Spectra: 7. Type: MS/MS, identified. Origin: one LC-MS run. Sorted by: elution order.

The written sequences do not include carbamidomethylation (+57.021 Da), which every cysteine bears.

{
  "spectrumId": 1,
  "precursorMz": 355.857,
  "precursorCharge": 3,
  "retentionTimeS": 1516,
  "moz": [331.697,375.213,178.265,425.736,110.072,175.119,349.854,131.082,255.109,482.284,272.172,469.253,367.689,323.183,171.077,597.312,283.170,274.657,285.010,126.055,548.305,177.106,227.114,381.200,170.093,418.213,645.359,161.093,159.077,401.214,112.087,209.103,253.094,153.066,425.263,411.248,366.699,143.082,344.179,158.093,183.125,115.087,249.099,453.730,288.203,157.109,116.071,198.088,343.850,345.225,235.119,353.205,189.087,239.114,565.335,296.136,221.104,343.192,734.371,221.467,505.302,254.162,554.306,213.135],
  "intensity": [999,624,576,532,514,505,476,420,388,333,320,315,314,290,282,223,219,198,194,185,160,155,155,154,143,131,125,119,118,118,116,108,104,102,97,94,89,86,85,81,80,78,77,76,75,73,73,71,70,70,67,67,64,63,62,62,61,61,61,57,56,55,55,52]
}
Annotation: 175.119 is y1; 272.172 is y2; 565.335 is y4; 283.170 is y4^2; 331.697 is y5^2; 375.213 is y6^2; 425.736 is y7^2; 469.253 is y8^2; 157.109 is y1-H2O; 158.093 is y1-NH3; 254.162 is y2-H2O; 411.248 is y3-NH3; 548.305 is y4-NH3; 274.657 is y4-NH3^2; 645.359 is y5-NH3; 323.183 is y5-NH3^2; 366.699 is y6-NH3^2; 198.088 is b2-H2O; 349.854 is parent-H2O^3; 161.093 is ST-CO internal; 171.077 is ST-H2O internal; 189.087 is ST internal; 235.119 is PH internal; 110.072 is imm(H); 112.087 is imm(R-NH3)
Sequence: QSTSPHRPR (confidence 99%)
Neutral mass: 1064.549 Da
Stretches of unproven order: H6-R7

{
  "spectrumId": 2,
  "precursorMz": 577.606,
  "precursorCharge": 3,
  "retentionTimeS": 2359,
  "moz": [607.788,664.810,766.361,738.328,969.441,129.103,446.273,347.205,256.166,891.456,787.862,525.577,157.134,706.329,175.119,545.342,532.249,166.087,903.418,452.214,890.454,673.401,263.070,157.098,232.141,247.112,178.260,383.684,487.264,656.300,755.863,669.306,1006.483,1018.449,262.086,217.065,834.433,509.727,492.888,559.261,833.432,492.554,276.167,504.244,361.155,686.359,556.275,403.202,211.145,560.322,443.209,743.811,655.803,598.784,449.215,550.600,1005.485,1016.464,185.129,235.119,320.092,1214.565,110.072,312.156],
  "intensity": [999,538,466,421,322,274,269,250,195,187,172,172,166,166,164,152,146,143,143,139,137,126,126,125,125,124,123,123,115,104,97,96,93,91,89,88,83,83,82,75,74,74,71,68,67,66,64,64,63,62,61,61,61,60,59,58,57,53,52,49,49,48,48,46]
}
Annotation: 175.119 is y1; 232.141 is y2; 532.249 is y6; 669.306 is y7; 766.361 is y8; 383.684 is y8^2; 903.418 is y9; 452.214 is y9^2; 1018.449 is y10; 509.727 is y10^2; 559.261 is y11^2; 1214.565 is y12; 607.788 is y12^2; 664.810 is y13^2; 738.328 is y14^2; 492.554 is y14^3; 787.862 is y15^2; 525.577 is y15^3; 157.098 is b2; 256.166 is b3; 403.202 is b4; 443.209 is y9-H2O^2; 598.784 is y12-H2O^2; 655.803 is y13-H2O^2; 656.300 is y13-NH3^2; 706.329 is y14-CH4SO^2; 755.863 is y15-CH4SO^2; 129.103 is a2; 556.275 is parent-CH4SO^3; 235.119 is HP internal; 247.112 is VM[Oxidation] internal; 262.086 is M[Oxidation]N internal; 312.156 is PVD internal; 361.155 is VM[Oxidation]N internal; 449.215 is PVDH internal; 110.072 is imm(H); 492.888 is y14^3+i
Sequence: GVVM[Oxidation]NPVDHPHGGGEGR (confidence 99%)
Neutral mass: 1729.796 Da
Stretches of unproven order: G1-V2, G12-E15
Probably co-isolated: M[Oxidation]DGCQVVATR [z=2] - 263.070 is b2; 276.167 is y2; 320.092 is b3; 347.205 is y3; 446.273 is y4; 545.342 is y5; 673.401 is y6; 833.432 is y7; 890.454 is y8; 1005.485 is y9

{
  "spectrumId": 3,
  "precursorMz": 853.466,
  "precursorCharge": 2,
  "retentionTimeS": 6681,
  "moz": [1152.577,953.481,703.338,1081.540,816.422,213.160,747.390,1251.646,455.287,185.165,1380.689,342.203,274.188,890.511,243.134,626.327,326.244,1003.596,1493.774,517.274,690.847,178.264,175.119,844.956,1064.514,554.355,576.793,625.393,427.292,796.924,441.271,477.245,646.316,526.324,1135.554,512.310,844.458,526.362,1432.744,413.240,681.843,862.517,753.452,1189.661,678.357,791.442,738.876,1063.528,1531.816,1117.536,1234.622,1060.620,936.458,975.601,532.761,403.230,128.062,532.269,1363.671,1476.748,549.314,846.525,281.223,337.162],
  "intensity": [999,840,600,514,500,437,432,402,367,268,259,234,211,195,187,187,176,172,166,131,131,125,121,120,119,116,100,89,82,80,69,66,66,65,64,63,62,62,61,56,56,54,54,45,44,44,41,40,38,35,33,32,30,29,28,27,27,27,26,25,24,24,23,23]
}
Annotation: 175.119 is y1; 274.188 is y2; 403.230 is y3; 517.274 is y4; 646.316 is y5; 703.338 is y6; 816.422 is y7; 953.481 is y8; 477.245 is y8^2; 1081.540 is y9; 1152.577 is y10; 576.793 is y10^2; 1251.646 is y11; 626.327 is y11^2; 1380.689 is y12; 690.847 is y12^2; 1493.774 is y13; 747.390 is y13^2; 796.924 is y14^2; 213.160 is b2; 326.244 is b3; 455.287 is b4; 554.355 is b5; 625.393 is b6; 753.452 is b7; 890.511 is b8; 1003.596 is b9; 1060.620 is b10; 1189.661 is b11; 1432.744 is b13; 1531.816 is b14; 936.458 is y8-NH3; 1063.528 is y9-H2O; 1064.514 is y9-NH3; 532.269 is y9-H2O^2; 532.761 is y9-NH3^2; 1135.554 is y10-NH3; 1234.622 is y11-NH3; 1363.671 is y12-NH3; 681.843 is y12-H2O^2; 1476.748 is y13-NH3; 738.876 is y13-NH3^2; 185.165 is a2; 427.292 is a4; 526.362 is a5; 862.517 is a8; 975.601 is a9; 844.458 is parent-H2O^2; 844.956 is parent-NH3^2; 243.134 is LE internal; 337.162 is AQH internal; 342.203 is VLE internal; 413.240 is LEVA internal; 441.271 is VLEV internal
Sequence: LVLEVAQHLGENEVR (confidence 99%)
Neutral mass: 1704.917 Da
Stretches of unproven order: none

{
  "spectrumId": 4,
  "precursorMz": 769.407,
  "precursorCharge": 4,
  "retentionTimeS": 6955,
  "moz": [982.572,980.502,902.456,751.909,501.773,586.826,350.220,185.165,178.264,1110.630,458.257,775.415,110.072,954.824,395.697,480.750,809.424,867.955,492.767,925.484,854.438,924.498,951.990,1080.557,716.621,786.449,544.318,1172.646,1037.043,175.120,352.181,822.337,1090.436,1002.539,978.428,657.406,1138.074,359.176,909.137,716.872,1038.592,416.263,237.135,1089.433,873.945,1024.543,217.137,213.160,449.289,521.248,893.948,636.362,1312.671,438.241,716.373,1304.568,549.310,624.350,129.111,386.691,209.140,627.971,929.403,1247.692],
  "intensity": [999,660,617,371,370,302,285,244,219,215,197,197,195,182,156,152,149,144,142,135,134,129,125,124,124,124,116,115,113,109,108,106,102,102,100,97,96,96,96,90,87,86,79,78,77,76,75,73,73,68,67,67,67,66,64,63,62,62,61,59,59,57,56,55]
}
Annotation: 175.120 is y1; 416.263 is y4; 657.406 is y6; 786.449 is y7; 982.572 is y9; 1110.630 is y10; 1247.692 is y11; 624.350 is y11^2; 751.909 is y14^2; 809.424 is y15^2; 873.945 is y16^2; 902.456 is y17^2; 951.990 is y18^2; 980.502 is y19^2; 1037.043 is y20^2; 1080.557 is y21^2; 1138.074 is y22^2; 909.137 is y26^3; 954.824 is y27^3; 716.373 is y27^4; 213.160 is b2; 350.220 is b3; 449.289 is b4; 458.257 is b8^2; 1002.539 is b9; 501.773 is b9^2; 1172.646 is b11; 586.826 is b11^2; 636.362 is b12^2; 893.948 is y17-NH3^2; 492.767 is b9-H2O^2; 549.310 is b10-H2O^2; 185.165 is a2; 209.140 is HV-CO internal; 237.135 is HV internal; 110.072 is imm(H); 716.621 is y27^4+i; 716.872 is y27^4+2i
Sequence: VIHVLTHDSIGVGEDGPTHQPVEQLAGLR (confidence 90%) / VIHVLTHDSIGVGEDGPTHQPVEQIAGLR (confidence 5%)
Neutral mass: 3073.599 Da
Stretches of unproven order: V1-I2, L5-H7, G16-T18, P21-V22, Q24-L25, A26-L28

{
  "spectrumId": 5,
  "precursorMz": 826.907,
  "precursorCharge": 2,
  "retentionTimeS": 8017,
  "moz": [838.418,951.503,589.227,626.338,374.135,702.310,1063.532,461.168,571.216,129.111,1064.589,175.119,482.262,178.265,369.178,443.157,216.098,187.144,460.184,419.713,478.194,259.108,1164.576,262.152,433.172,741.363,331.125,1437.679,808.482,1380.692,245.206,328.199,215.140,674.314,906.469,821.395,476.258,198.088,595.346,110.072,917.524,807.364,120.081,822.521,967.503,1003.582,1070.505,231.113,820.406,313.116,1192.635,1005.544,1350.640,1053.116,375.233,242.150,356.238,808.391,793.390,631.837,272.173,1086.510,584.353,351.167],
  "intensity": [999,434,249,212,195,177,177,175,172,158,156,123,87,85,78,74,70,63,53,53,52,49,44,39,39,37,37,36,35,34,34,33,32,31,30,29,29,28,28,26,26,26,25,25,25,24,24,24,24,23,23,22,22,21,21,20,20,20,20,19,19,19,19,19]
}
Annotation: 175.119 is y1; 262.152 is y2; 375.233 is y3; 626.338 is y6; 741.363 is y7; 838.418 is y8; 419.713 is y8^2; 951.503 is y9; 476.258 is y9^2; 1064.589 is y10; 1192.635 is y11; 259.108 is b2; 374.135 is b3; 461.168 is b4; 589.227 is b5; 702.310 is b6; 820.406 is y8-H2O; 821.395 is y8-NH3; 443.157 is b4-H2O; 571.216 is b5-H2O; 231.113 is a2; 433.172 is a4; 674.314 is a6; 198.088 is SQ-H2O internal; 216.098 is SQ internal; 242.150 is QI internal; 313.116 is DSQ-H2O internal; 331.125 is DSQ internal; 478.194 is FDSQ internal; 110.072 is imm(H); 120.081 is imm(F)
Sequence: [Gln->pyro-Glu]-QFDSQILPDGGHISR (confidence 99%)
Neutral mass: 1651.799 Da
Stretches of unproven order: Q1-F2, G10-H12

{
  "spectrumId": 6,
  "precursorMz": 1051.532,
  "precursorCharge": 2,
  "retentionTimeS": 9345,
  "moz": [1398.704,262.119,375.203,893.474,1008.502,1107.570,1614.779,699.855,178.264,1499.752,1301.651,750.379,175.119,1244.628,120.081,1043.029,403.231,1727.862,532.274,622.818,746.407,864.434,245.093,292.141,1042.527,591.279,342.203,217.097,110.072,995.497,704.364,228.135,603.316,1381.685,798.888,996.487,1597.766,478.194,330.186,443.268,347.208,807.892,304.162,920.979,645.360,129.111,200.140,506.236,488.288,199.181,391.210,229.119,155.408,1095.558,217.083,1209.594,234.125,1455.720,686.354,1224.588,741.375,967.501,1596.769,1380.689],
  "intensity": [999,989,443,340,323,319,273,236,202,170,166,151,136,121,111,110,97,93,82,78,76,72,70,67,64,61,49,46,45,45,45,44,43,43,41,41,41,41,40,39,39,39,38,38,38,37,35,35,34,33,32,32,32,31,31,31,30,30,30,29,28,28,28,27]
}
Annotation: 175.119 is y1; 304.162 is y2; 403.231 is y3; 532.274 is y4; 645.360 is y5; 746.407 is y6; 893.474 is y7; 1008.502 is y8; 1107.570 is y9; 1244.628 is y10; 622.818 is y10^2; 1301.651 is y11; 1398.704 is y12; 699.855 is y12^2; 1499.752 is y13; 750.379 is y13^2; 1614.779 is y14; 807.892 is y14^2; 1727.862 is y15; 864.434 is y15^2; 920.979 is y16^2; 262.119 is b2; 375.203 is b3; 488.288 is b4; 603.316 is b5; 704.364 is b6; 995.497 is b9; 1209.594 is b11; 1380.689 is y12-H2O; 1381.685 is y12-NH3; 741.375 is y13-H2O^2; 1596.769 is y14-H2O; 1597.766 is y14-NH3; 798.888 is y14-H2O^2; 245.093 is b2-NH3; 686.354 is b6-H2O; 234.125 is a2; 347.208 is a3; 967.501 is a9; 1042.527 is parent-H2O^2; 1043.029 is parent-NH3^2; 200.140 is NI-CO internal; 217.083 is DT internal; 228.135 is NI internal; 229.119 is ID internal; 292.141 is PGH internal; 342.203 is IID internal; 391.210 is PGHV internal; 506.236 is PGHVD internal; 110.072 is imm(H); 120.081 is imm(F)
Sequence: FNIIDTPGHVDFTIEVER (confidence 99%)
Neutral mass: 2101.049 Da
Stretches of unproven order: F1-N2

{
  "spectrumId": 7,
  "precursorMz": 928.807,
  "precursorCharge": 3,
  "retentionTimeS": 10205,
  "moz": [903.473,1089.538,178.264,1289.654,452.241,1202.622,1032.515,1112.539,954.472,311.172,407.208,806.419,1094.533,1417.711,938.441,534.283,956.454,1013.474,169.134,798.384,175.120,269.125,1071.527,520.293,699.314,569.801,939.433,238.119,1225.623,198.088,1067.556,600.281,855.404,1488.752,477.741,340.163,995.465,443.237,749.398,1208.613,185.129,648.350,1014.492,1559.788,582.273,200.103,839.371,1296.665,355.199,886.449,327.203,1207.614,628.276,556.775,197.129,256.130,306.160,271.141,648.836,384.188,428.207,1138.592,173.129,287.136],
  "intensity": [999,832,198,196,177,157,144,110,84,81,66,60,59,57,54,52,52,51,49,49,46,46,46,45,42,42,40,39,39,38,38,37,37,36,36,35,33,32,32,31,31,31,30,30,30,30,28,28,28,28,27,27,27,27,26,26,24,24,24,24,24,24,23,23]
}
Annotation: 175.120 is y1; 306.160 is y2; 407.208 is y3; 520.293 is y4; 648.350 is y5; 749.398 is y6; 806.419 is y7; 903.473 is y8; 452.241 is y8^2; 1032.515 is y9; 1089.538 is y10; 1202.622 is y11; 1289.654 is y12; 1417.711 is y13; 1488.752 is y14; 1559.788 is y15; 256.130 is b3; 355.199 is b4; 600.281 is b6; 956.454 is b10; 1013.474 is b11; 1112.539 is b12; 1225.623 is b13; 1296.665 is b14; 886.449 is y8-NH3; 443.237 is y8-H2O^2; 1071.527 is y10-H2O; 238.119 is b3-H2O; 582.273 is b6-H2O; 839.371 is b9-H2O; 938.441 is b10-H2O; 939.433 is b10-NH3; 995.465 is b11-H2O; 1094.533 is b12-H2O; 1207.614 is b13-H2O; 327.203 is a4; 169.134 is PV-CO internal; 185.129 is IA internal; 197.129 is PV internal; 200.103 is AQ internal; 269.125 is AQS-H2O internal; 271.141 is AAQ internal; 287.136 is AQS internal; 311.172 is PVN internal; 384.188 is PGTQ internal; 628.276 is PVNMGE internal; 1208.613 is b13-H2O+i
Sequence: GTPVNMGEAVGVIAAQSIGEPGTQLTMR (confidence 99%)
Neutral mass: 2783.399 Da
Stretches of unproven order: G1-P3, N5-M6, G7-V10

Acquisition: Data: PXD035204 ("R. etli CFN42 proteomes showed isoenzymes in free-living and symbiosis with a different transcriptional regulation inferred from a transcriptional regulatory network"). The sample comes from Rhizobium etli CFN 42. Sample details: strain: CFN42; material: free-living cells; setting: free-living culture; time: 6 h growth; medium: minimal medium with ammonium chloride and succinate. Digestion: trypsin. Setup: LTQ, HCD.